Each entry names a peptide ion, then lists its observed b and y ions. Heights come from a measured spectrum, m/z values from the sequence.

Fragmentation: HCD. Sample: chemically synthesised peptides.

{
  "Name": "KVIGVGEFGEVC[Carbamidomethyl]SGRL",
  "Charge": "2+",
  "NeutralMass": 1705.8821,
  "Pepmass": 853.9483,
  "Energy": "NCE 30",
  "data": [[228.1707, 166, "b2"], [341.2547, 336, "b3"], [345.2245, 53, "y3"], [398.2762, 115, "b4"], [432.2565, 81, "y4"], [497.3446, 390, "b5"], [554.3661, 57, "b6"], [592.2872, 209, "y5"], [655.3139, 39, "y12^2+"], [683.4086, 89, "b7"], [683.8246, 41, "y13^2+"], [691.3556, 235, "y6"], [740.3666, 261, "y14^2+"], [788.4011, 91, "b15^2+"], [820.3982, 84, "y7"], [830.4771, 79, "b8"], [877.4196, 450, "y8"], [1024.4880, 451, "y9"], [1115.6095, 44, "b11"], [1153.5306, 169, "y10"], [1210.5521, 999, "y11"], [1309.6205, 159, "y12"], [1366.6420, 566, "y13"], [1479.7261, 243, "y14"], [1578.7944, 38, "y15"]]
}

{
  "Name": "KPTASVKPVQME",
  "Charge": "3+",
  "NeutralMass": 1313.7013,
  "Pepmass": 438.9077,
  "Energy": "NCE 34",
  "data": [[148.0604, 999, "y1"], [226.1550, 201, "b2"], [243.1396, 8, "b5^2+"], [279.1009, 314, "y2"], [327.2027, 30, "b3"], [356.7213, 14, "b7^2+"], [398.2398, 92, "b4"], [405.2476, 66, "b8^2+"], [407.1595, 6, "y3"], [454.7818, 407, "b9^2+"], [485.2718, 76, "b5"], [518.8111, 68, "b10^2+"], [584.3314, 334, "b11^2+"], [584.3402, 334, "b6"], [603.2807, 6, "y5"], [712.4352, 103, "b7"], [731.3756, 7, "y6"], [908.5564, 16, "b9"]]
}

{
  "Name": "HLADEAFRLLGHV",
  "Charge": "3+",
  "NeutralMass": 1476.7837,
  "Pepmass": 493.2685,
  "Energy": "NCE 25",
  "data": [[118.0863, 93, "y1"], [251.1503, 458, "b2"], [255.1452, 63, "y2"], [312.1666, 96, "y3"], [322.1874, 25, "b3"], [421.2558, 15, "y7^2+"], [425.2507, 33, "y4"], [437.2143, 144, "b4"], [456.7743, 144, "y8^2+"], [470.7354, 53, "b8^2+"], [521.2957, 244, "y9^2+"], [527.2775, 62, "b9^2+"], [538.3348, 24, "y5"], [566.2569, 77, "b5"], [578.8091, 67, "y10^2+"], [583.8195, 102, "b10^2+"], [612.3302, 703, "b11^2+"], [614.3276, 999, "y11^2+"], [637.2940, 40, "b6"], [670.8697, 493, "y12^2+"], [680.8597, 294, "b12^2+"], [1223.6531, 15, "b11"]]
}

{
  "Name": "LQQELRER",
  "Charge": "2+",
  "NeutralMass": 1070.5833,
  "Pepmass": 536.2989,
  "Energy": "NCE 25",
  "data": [[175.1190, 999, "y1"], [242.1499, 502, "b2"], [287.1770, 54, "y4^2+"], [304.1616, 93, "y2"], [415.7276, 191, "y6^2+"], [479.7569, 281, "y7^2+"], [499.2511, 290, "b4"], [573.3467, 495, "y4"], [768.4363, 78, "b6"], [830.4479, 245, "y6"], [897.4789, 965, "b7"]]
}

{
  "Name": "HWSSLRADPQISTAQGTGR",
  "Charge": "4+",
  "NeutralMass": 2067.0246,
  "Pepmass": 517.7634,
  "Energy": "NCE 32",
  "data": [[175.1190, 49, "y1"], [232.1404, 51, "y2"], [259.6377, 33, "y5^2+"], [295.1562, 11, "y6^2+"], [324.1455, 203, "b2"], [333.1881, 56, "y3"], [345.6801, 9, "y7^2+"], [384.2010, 13, "b6^2+"], [390.2096, 453, "y4"], [411.1775, 10, "b3"], [431.2229, 9, "b11^3+"], [460.2336, 34, "b12^3+"], [477.2330, 369, "b8^2+"], [518.2681, 668, "y5"], [525.7594, 73, "b9^2+"], [582.3027, 9, "y17^3+"], [589.3052, 236, "y6"], [589.7887, 999, "b10^2+"], [646.3307, 185, "b11^2+"], [689.8467, 59, "b12^2+"], [690.3529, 259, "y7"], [740.3706, 13, "b13^2+"], [777.3849, 176, "y8"], [890.4690, 33, "y9"], [953.4588, 85, "b8"], [1178.5702, 29, "b10"]]
}

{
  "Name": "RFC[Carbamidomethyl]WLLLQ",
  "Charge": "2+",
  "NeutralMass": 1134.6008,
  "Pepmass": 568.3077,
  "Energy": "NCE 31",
  "data": [[147.0764, 804, "y1"], [260.1605, 431, "y2"], [304.1768, 7, "b2"], [325.6470, 59, "b4^2+"], [373.2445, 24, "y3"], [382.1891, 63, "b5^2+"], [438.7311, 5, "b6^2+"], [464.2075, 41, "b3"], [650.2867, 179, "b4"], [763.3708, 526, "b5"], [832.4386, 7, "y6"], [876.4549, 999, "b6"], [989.5389, 535, "b7"]]
}

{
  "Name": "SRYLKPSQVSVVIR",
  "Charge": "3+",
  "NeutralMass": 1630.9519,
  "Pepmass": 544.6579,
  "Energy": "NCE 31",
  "data": [[175.1190, 180, "y1"], [244.1404, 67, "b2"], [287.1896, 7, "y5^2+"], [288.2030, 43, "y2"], [324.6950, 14, "b5^2+"], [373.2214, 178, "b6^2+"], [387.2714, 139, "y3"], [407.2037, 52, "b3"], [416.7374, 88, "b7^2+"], [480.7667, 88, "b8^2+"], [486.3398, 165, "y4"], [492.7955, 249, "y9^2+"], [520.2878, 344, "b4"], [530.3009, 136, "b9^2+"], [556.8430, 45, "y10^2+"], [573.3719, 999, "y5"], [573.8170, 51, "b10^2+"], [623.3511, 43, "b11^2+"], [648.3828, 570, "b5"], [672.4403, 541, "y6"], [672.8853, 43, "b12^2+"], [694.9166, 23, "y12^2+"], [729.4274, 16, "b13^2+"], [800.4988, 175, "y7"], [832.4676, 14, "b7"], [887.5309, 172, "y8"], [960.5261, 21, "b8"], [984.5837, 94, "y9"]]
}

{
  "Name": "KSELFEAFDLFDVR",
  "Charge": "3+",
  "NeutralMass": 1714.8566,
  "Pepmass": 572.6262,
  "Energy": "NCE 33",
  "data": [[173.0921, 7, "b3^2+"], [175.1190, 134, "y1"], [195.1108, 8, "y3^2+"], [216.1343, 15, "b2"], [268.6450, 34, "y4^2+"], [274.1874, 999, "y2"], [325.1870, 20, "y5^2+"], [345.1768, 40, "b3"], [367.6896, 28, "b6^2+"], [389.2143, 299, "y3"], [403.2082, 14, "b7^2+"], [458.2609, 147, "b4"], [536.2827, 677, "y4"], [605.3293, 174, "b5"], [649.3668, 427, "y5"], [734.3719, 255, "b6"], [764.3937, 589, "y6"], [805.4091, 407, "b7"], [911.4622, 157, "y7"], [952.4775, 48, "b8"], [982.4993, 67, "y8"], [1067.5044, 272, "b9"], [1111.5419, 10, "y9"], [1180.5885, 20, "b10"]]
}

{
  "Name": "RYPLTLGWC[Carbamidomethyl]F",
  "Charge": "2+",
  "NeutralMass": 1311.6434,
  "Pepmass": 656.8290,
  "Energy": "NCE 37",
  "data": [[166.0863, 224, "y1"], [316.1818, 19, "b5^2+"], [320.1717, 132, "b2"], [326.1169, 586, "y2"], [401.2345, 17, "b7^2+"], [417.2245, 13, "b3"], [494.2742, 29, "b8^2+"], [512.1962, 19, "y3"], [530.3085, 143, "b4"], [574.2895, 38, "b9^2+"], [631.3562, 266, "b5"], [744.4403, 249, "b6"], [801.4617, 999, "b7"], [987.5411, 368, "b8"], [1147.5717, 48, "b9"]]
}

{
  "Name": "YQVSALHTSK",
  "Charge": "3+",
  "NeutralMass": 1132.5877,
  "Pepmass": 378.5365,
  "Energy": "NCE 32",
  "data": [[147.1128, 619, "y1"], [234.1448, 358, "y2"], [236.6293, 171, "y4^2+"], [292.1292, 469, "b2"], [293.1714, 189, "y5^2+"], [328.6899, 170, "y6^2+"], [335.1925, 815, "y3"], [372.2060, 486, "y7^2+"], [421.7402, 44, "y8^2+"], [472.2514, 851, "y4"], [585.3355, 737, "y5"], [656.3726, 523, "y6"], [743.4046, 999, "y7"]]
}

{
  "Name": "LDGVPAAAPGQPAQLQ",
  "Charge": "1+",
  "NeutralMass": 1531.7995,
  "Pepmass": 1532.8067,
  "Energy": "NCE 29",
  "data": [[147.0764, 4, "y1"], [260.1605, 5, "y2"], [286.1397, 4, "b3"], [385.2082, 6, "b4"], [388.2191, 14, "y3"], [459.2562, 5, "y4"], [553.2980, 9, "b6"], [556.3090, 410, "y5"], [624.3351, 24, "b7"], [684.3675, 26, "y6"], [695.3723, 106, "b8"], [741.3890, 11, "y7"], [792.4250, 9, "b9"], [838.4418, 999, "y8"], [849.4465, 9, "b10"], [909.4789, 190, "y9"], [977.5051, 138, "b11"], [980.5160, 29, "y10"], [1051.5531, 3, "y11"], [1074.5579, 4, "b12"], [1145.5950, 15, "b13"], [1148.6058, 248, "y12"], [1247.6743, 5, "y13"], [1273.6536, 26, "b14"], [1304.6957, 8, "y14"], [1386.7375, 33, "b15"]]
}

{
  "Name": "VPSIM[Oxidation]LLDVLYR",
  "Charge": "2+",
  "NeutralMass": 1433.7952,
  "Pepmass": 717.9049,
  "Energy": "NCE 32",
  "data": [[175.1190, 106, "y1"], [197.1284, 160, "b2"], [284.1605, 151, "b3"], [338.1823, 80, "y2"], [397.2445, 41, "b4"], [451.2664, 87, "y3"], [519.7863, 39, "y8^2+"], [550.3348, 231, "y4"], [576.3283, 47, "y9^2+"], [619.8443, 6, "y10^2+"], [657.3640, 24, "b6"], [665.3617, 253, "y5"], [668.3707, 999, "y11^2+"], [770.4481, 8, "b7"], [778.4457, 299, "y6"], [885.4750, 39, "b8"], [891.5298, 316, "y7"], [984.5435, 10, "b9"], [1038.5652, 270, "y8"], [1097.6274, 6, "b10"], [1151.6493, 89, "y9"], [1238.6813, 219, "y10"], [1335.7341, 30, "y11"]]
}

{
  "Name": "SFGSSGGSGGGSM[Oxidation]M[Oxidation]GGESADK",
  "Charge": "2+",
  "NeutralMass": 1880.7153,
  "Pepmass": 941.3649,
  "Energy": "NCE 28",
  "data": [[147.1128, 360, "y1"], [235.1077, 706, "b2"], [262.1397, 631, "y2"], [292.1292, 483, "b3"], [333.1768, 656, "y3"], [379.1612, 299, "b4"], [420.2089, 763, "y4"], [663.2944, 413, "y7"], [752.2880, 437, "y17^2+"], [781.3111, 403, "b10"], [824.3147, 371, "y19^2+"], [1215.4617, 999, "y13"], [1302.4937, 369, "y14"], [1359.5151, 568, "y15"], [1416.5366, 507, "y16"]]
}